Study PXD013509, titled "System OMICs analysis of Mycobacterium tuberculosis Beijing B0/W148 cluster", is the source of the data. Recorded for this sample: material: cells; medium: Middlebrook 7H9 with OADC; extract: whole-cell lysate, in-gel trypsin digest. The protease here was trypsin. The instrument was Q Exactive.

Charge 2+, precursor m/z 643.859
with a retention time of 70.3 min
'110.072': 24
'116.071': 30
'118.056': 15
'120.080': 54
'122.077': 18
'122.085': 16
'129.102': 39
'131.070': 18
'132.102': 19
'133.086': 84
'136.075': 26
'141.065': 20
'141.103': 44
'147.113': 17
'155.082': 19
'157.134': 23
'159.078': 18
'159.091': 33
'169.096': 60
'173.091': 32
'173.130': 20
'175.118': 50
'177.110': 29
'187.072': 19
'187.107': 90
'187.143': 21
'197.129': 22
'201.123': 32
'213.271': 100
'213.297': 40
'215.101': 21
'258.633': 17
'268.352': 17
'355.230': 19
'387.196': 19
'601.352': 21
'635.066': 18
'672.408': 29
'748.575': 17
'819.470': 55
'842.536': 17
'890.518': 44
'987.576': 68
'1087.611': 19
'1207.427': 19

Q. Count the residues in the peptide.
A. Number of residues: 12.

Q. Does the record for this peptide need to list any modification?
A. None.

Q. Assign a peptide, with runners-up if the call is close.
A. ADLPAFAELLAR (almost certain)

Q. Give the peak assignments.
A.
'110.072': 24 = ?
'116.071': 30 = ?
'118.056': 15 = ?
'120.080': 54 = F immonium
'122.077': 18 = ?
'122.085': 16 = ?
'129.102': 39 = ?
'131.070': 18 = ?
'132.102': 19 = ?
'133.086': 84 = ?
'136.075': 26 = ?
'141.065': 20 = ?
'141.103': 44 = ?
'147.113': 17 = ?
'155.082': 19 = ?
'157.134': 23 = ?
'159.078': 18 = a2
'159.091': 33 = ?
'169.096': 60 = ?
'173.091': 32 = ?
'173.130': 20 = ?
'175.118': 50 = y1
'177.110': 29 = ?
'187.072': 19 = b2
'187.107': 90 = ?
'187.143': 21 = ?
'197.129': 22 = ?
'201.123': 32 = ?
'213.271': 100 = ?
'213.297': 40 = ?
'215.101': 21 = ?
'258.633': 17 = ?
'268.352': 17 = ?
'355.230': 19 = ?
'387.196': 19 = ?
'601.352': 21 = ?
'635.066': 18 = ?
'672.408': 29 = y6
'748.575': 17 = ?
'819.470': 55 = y7
'842.536': 17 = ?
'890.518': 44 = y8
'987.576': 68 = y9
'1087.611': 19 = ?
'1207.427': 19 = ?

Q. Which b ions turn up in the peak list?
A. b2.

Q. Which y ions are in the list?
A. y1, y6, y7, y8 and y9.

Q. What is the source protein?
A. Short chain dehydrogenase (ERS007703_04271, A0A0U0SJF0), residues 213 to 224 (not unique: other genes encoding it, 6).